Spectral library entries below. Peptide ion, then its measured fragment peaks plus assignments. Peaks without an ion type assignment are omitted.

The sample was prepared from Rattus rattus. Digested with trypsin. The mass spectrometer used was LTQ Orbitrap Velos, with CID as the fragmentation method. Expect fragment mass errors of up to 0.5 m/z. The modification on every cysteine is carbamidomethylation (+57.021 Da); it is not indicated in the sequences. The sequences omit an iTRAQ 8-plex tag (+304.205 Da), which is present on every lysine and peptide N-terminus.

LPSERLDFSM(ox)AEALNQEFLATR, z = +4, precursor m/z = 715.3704
276.2[14] <y2>
347.3[19] <y3>
460.3[26] <y4>
558.3[6] <b7++>
589.4[9] <y5-H2O>
607.4[40] <y5>
608.4[18] <y5 M+1>
632.2[24] <b8++>
675.4[13] <b9++>
736.5[33] <y6>
737.6[14] <y6 M+1>
847.5[7] <y7-NH3>
848.9[28] <b12++>
864.6[23] <y7>
875.7[7] <b13-H2O++>
884.7[100] <b13++>
941.3[54] <b14++>
978.6[26] <y8>
979.7[17] <y8 M+1>
998.2[8] <b15++>
Confidence: near certain, 99%

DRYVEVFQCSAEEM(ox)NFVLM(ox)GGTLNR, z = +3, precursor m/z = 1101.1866
420.4[25] <b1>
534.0[20] <b6++>
617.4[69] <y6>
618.5[21] <y6 M+1>
671.5[29] <b8++>
751.5[15] <b9++>
764.5[65] <y7>
765.6[18] <y7 M+1>
795.1[21] <b10++>
830.7[17] <b11++>
838.4[22] <b4>
877.6[100] <y8>
878.6[26] <y8 M+1>
895.2[58] <b12++>
959.7[69] <b13++>
967.7[42] <b5>
976.7[57] <y9>
977.7[27] <y9 M+1>
1066.7[52] <b6>
1067.7[32] <b6 M+1>
1123.7[30] <y10>
1163.8[80] <b16++>
1213.2[58] <b17++>
1213.8[90] <b7>
1214.7[30] <b7 M+1>
1237.7[59] <y11>
1238.8[21] <y11 M+1>
1269.9[38] <b18++>
1341.7[52] <b8>
1343.0[47] <b19++>
1442.0[30] <y24++ or b22-H2O++>
1451.0[21] <b22++>
1507.5[18] <b23++>
1659.8[24] <b11>
1660.8[20] <b11 M+1>
1789.0[20] <b12>
1789.9[17] <b12 M+1>
Confidence: near certain, 99%